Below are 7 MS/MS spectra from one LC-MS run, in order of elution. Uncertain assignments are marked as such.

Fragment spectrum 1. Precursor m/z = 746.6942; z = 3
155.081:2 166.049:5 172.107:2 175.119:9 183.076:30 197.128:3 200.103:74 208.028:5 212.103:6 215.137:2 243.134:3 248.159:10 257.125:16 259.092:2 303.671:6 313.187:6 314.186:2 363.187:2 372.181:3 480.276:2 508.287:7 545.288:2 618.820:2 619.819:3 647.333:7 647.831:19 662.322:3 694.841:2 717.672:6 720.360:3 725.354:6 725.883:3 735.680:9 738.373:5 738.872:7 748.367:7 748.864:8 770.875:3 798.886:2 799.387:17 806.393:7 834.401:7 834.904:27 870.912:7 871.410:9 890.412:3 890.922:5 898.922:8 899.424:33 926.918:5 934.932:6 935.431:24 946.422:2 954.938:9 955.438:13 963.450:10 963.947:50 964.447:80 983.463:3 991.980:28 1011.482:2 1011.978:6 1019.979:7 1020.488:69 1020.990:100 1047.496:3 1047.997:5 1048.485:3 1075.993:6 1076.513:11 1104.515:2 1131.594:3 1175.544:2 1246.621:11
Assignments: a2 = 172.107, y1 = 175.119, b2-NH3 = 183.076, b2 = 200.103, b3 = 313.187, y7 2+ = 508.287, y9 2+ = 647.333, b7-H2O = 725.354, y11 2+ = 748.367, y11 2+ isotope = 748.864, y12 2+ = 798.886, y13 2+ = 834.401, y14-NH3 2+ = 890.412, y14-NH3 2+ isotope = 890.922, y14 2+ = 898.922, y15-NH3 2+ = 954.938, y15-NH3 2+ isotope = 955.438, y15 2+ = 963.450, y16-NH3 2+ = 1011.482, y16 2+ = 1019.979
Top hit: AQIEEATSDYDRE(+57.02)KLQER [less likely]; else AQIEEATSDYDREKLQE(+57.02)R [less likely]; else AQIEEATSDYDREK(+57.02)LQER [less likely]
Same sequence; the site is what is uncertain.

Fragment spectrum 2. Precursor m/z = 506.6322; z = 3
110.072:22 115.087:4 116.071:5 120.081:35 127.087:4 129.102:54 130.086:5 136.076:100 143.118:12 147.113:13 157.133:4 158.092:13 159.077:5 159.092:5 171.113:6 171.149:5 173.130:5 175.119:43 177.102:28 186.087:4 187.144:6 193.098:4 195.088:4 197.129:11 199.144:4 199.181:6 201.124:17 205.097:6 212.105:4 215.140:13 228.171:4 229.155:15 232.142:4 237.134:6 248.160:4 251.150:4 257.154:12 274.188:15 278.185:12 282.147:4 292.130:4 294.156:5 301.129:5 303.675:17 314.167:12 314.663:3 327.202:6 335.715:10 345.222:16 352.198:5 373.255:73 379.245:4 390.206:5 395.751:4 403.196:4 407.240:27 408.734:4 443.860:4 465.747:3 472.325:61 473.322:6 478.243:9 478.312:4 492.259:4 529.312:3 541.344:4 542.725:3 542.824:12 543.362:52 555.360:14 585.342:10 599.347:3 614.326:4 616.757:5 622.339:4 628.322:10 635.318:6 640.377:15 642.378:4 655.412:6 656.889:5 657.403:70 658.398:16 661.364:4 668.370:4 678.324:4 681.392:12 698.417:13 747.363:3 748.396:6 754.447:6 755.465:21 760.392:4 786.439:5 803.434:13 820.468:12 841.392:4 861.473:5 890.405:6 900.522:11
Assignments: Imm-Y = 136.076, internal-AV-CO = 143.118, y1-NH3 = 158.092, internal-AV = 171.113, internal-VV-CO = 171.149, y1 = 175.119, internal-NA = 186.087, internal-VV = 199.144, b2 = 228.171, y2 = 274.188, y3 = 373.255, y4 = 472.325, y5 = 543.362, b5 = 585.342, y6-NH3 = 640.377, y6 = 657.403, b6-NH3 = 681.392, b6 = 698.417, y7-NH3 = 803.434, y7 = 820.468, b7 = 861.473
Top hit: VKK(+43.01)GEIYNAVVVR [more likely than not]; else VK(+43.01)KGEIYNAVVVR [less likely]
Same sequence; the site is what is uncertain.

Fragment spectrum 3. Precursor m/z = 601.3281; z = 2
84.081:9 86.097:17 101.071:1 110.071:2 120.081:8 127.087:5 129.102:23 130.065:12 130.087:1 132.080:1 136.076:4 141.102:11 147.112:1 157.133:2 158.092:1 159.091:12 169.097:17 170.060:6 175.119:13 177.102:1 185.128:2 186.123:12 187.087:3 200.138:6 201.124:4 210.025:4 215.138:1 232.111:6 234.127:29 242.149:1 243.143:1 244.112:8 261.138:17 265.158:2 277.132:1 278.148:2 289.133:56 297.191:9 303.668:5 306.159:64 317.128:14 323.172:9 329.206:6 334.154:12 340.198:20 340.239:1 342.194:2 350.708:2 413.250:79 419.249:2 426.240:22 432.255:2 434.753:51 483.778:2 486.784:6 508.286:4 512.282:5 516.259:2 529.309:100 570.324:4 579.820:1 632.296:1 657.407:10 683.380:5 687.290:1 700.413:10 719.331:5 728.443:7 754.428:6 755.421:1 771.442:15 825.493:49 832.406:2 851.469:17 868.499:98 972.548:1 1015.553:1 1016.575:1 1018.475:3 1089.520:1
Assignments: Imm-F = 120.081, internal-PA-CO = 141.102, y1-NH3 = 158.092, Imm-W = 159.091, internal-PA = 169.097, y1 = 175.119, internal-AK(+43.01) = 243.143, y5 2+ = 265.158, a2 = 306.159, b2 = 334.154, internal-PAK(+43.01) = 340.198, y6-NH3 2+ = 342.194, y6 2+ = 350.708, y8-NH3 2+ = 426.240, y4 = 432.255, y8 2+ = 434.753, y9 2+ = 508.286, y5-NH3 = 512.282, y5 = 529.309, y6-NH3 = 683.380, y6 = 700.413, y7 = 771.442, y8-NH3 = 851.469, y8 = 868.499
Top hit: WFPAK(+43.01)PASVR [highly likely]

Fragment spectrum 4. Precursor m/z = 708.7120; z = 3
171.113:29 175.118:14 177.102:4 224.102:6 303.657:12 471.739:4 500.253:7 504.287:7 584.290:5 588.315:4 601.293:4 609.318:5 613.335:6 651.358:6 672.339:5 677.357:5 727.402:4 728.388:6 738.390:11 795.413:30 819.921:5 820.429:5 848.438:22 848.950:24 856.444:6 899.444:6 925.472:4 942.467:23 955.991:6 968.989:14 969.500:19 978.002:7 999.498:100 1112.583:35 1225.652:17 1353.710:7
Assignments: b2 = 171.113, y1 = 175.118, y9 2+ = 471.739, y10 2+ = 500.253, y5 = 504.287, b6 = 601.293, y12 2+ = 613.335, y6 = 651.358, b7 = 672.339, y13 2+ = 677.357, b15-H2O 2+ = 728.388, y7 = 738.390, y8 = 795.413, y16 2+ = 819.921, y16 2+ isotope = 820.429, y17 2+ = 848.438, b9 = 899.444, y18-NH3 2+ = 925.472, y9 = 942.467, y19-NH3 2+ = 968.989, y10 = 999.498, y11 = 1112.583, y12 = 1225.652, y13 = 1353.710
Top hit: AVSK(+43.01)GDAVQLIGFGSFGSGKR [more likely than not]; else (+43.01)-AVSKGDAVQLIGFGSFGSGKR [less likely]
Same sequence; the site is what is uncertain.

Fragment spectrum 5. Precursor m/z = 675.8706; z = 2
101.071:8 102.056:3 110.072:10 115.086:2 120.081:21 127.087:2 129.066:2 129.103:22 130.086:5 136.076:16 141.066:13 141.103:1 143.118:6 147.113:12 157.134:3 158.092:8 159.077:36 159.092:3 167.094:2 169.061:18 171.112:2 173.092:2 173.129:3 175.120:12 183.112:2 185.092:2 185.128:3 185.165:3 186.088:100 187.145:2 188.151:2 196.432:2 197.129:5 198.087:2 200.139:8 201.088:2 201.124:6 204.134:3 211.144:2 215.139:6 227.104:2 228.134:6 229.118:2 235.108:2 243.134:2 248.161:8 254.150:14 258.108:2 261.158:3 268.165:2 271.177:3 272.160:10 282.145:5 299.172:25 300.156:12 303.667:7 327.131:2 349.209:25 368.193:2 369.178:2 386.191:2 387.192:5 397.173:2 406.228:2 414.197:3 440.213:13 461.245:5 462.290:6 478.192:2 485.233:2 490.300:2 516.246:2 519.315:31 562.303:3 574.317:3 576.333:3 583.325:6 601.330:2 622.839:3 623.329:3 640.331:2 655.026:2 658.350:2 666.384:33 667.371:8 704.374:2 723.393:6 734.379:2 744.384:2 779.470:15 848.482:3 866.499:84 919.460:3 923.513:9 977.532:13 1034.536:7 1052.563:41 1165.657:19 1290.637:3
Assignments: Imm-F = 120.081, y1-H2O = 129.103, y1-NH3 = 130.086, internal-GL-CO = 143.118, y1 = 147.113, a2 = 158.092, b2-NH3 = 169.061, internal-GL = 171.112, internal-SL-CO = 173.129, internal-SL-H2O = 183.112, b2 = 186.088, internal-LT-CO = 187.145, internal-LT-H2O = 197.129, internal-NL-CO = 200.139, internal-SL = 201.124, internal-LT = 215.139, internal-NL = 228.134, y2 = 248.161, internal-GLT-H2O = 254.150, a3 = 271.177, internal-GLT = 272.160, b3-NH3 = 282.145, b3 = 299.172, internal-LE(+57.02) = 300.156, y3 = 349.209, internal-NLE(+57.02) = 414.197, y4 = 462.290, b4 = 485.233, y5 = 519.315, y10-H2O 2+ = 574.317, y10 2+ = 583.325, y6 = 666.384, y7 = 779.470, y8-H2O = 848.482, y8 = 866.499, y9 = 1052.563, y10 = 1165.657
Top hit: ANLE(+57.02)SLFGLTTK [highly likely]

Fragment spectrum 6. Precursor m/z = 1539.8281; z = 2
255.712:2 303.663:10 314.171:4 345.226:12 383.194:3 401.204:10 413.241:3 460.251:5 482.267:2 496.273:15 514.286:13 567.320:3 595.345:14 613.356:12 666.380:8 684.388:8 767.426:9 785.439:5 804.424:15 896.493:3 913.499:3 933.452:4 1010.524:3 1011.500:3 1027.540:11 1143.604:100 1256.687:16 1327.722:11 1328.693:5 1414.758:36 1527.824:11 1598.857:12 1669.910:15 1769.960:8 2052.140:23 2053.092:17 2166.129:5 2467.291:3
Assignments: internal-AEL = 314.171, y3 = 345.226, b4-H2O = 383.194, b4 = 401.204, internal-VAEL = 413.241, y4 = 460.251, b5-H2O = 496.273, b5 = 514.286, b6-H2O = 595.345, b6 = 613.356, b7-H2O = 666.380, b7 = 684.388, b8-H2O = 767.426, b8 = 785.439, y8 = 804.424, b9 = 913.499, y9 = 933.452, b10-NH3 = 1010.524, b10 = 1027.540, y11 = 1143.604, y12 = 1256.687, y13 = 1327.722, y14 = 1414.758, y15 = 1527.824, y16 = 1598.857, y17 = 1669.910, y22 = 2166.129
Top hit: TVAELVATQNPADVAALSALPLEGSTVDAVR [more likely than not]; else TVAELVATQNPADVAALSALPLDGTTVDAVR [less likely]
The evidence is split between these peptides.

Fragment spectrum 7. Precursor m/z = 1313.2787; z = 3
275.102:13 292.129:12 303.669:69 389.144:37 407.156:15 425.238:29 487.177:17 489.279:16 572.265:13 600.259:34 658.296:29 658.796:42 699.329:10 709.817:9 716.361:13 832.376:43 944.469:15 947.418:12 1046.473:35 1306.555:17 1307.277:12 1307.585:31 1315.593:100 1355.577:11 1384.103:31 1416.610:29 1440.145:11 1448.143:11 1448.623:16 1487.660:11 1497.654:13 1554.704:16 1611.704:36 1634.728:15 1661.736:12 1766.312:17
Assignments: b2-NH3 = 275.102, b2 = 292.129, b3-H2O = 389.144, b3 = 407.156, internal-DPIV = 425.238, b4-NH3 = 487.177, y4 = 489.279, y10-H2O 2+ = 572.265, b5-NH3 = 600.259, y12 2+ = 658.296, y12 2+ isotope = 658.796, b6-NH3 = 699.329, b6 = 716.361, y7 = 832.376, b8 = 944.469, y8 = 947.418, y9 = 1046.473, parent-H2O 3+ = 1307.277, parent-NH3 3+ = 1307.585, y12 = 1315.593, y25 2+ = 1355.577, y26 2+ = 1384.103, y13 = 1416.610, y27 2+ = 1448.143, y14 = 1487.660, y28 2+ = 1497.654, y30 2+ = 1611.704, y15 = 1634.728, y33 2+ = 1766.312
Top hit: QYDPIVDLVQGVTADNYFGSVFATPGDVDNNDNSLR with a sodium ion in place of a proton (+21.982 Da); the site is not settled [about even]

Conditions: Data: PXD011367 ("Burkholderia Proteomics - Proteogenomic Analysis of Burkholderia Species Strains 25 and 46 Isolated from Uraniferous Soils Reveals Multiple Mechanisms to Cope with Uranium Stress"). The sample was sourced from Burkholderia sp. H5.7(2011). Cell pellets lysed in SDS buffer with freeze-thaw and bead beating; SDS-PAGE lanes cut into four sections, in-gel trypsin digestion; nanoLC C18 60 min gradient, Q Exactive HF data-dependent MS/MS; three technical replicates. Conditions of this sample: strain: SRS-46; genome: SAMN08567954; material: cells; treatment: uranyl nitrate; dose: 1000 µM uranium; time: 1 day; medium: 4 M medium with 0.04% yeast extract. Digestion: trypsin.